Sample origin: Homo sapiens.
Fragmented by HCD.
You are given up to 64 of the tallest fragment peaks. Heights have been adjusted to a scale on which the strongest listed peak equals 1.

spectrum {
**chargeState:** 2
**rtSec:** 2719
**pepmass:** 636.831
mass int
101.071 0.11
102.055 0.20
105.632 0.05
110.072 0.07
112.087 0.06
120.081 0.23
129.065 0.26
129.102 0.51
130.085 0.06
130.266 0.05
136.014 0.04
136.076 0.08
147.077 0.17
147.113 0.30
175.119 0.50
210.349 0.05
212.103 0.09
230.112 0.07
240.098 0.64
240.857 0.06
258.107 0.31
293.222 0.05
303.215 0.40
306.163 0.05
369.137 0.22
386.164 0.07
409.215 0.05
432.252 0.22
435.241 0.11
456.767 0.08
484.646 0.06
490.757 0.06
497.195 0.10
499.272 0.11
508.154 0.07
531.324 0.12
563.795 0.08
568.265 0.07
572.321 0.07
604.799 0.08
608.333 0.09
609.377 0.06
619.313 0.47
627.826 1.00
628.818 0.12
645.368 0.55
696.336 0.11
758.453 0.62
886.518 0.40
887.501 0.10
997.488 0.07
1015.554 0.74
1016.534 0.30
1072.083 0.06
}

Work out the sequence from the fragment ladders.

Precursor m/z 636.831, charge 2+, neutral mass 1271.647 Da.

y ladder, read from the C-terminal end, beginning with water plus a proton (19.018):
y1 175.119: +156.101 = R
y2 303.215: +128.096 = K
y3 432.252: +129.037 = E
y4 531.324: +99.072 = V
y5 645.368: +114.044 = N
y6 758.453: +113.085 = L/I
y7 886.518: +128.065 = Q
y8 1015.554: +129.036 = E
MH+ exceeds the last y ion by 257.10, corresponding to perhaps A + W, or C(+57.02) + P, or E + Q (order unknown)

What the steps support is (257.10 Da)EQLNVEKR; they leave the rest open. Mass does not tell L from I, so L stands for either.

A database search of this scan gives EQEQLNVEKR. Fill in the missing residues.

257.10 Da is EQ, whose residues add up to 257.101.
Peptide mass: 1271.647 Da (calculated).

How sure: very high, 99%
Peak identities: 627.83 prec-H2O++, 1015.55 y8, 240.10 b2-H2O, 758.45 y6, 645.37 y5, 175.12 y1, 303.22 y2, 886.52 y7, 258.11 b2, 369.14 b3-H2O, 432.25 y3, 102.06 a1, 531.32 y4, 435.24 y7-NH3++, 499.27 y8-H2O++, 101.07 imm Q, 497.20 b4-H2O, 563.80 y9-NH3++, 386.16 internal QEQ, 230.11 a2, 112.09 imm R-NH3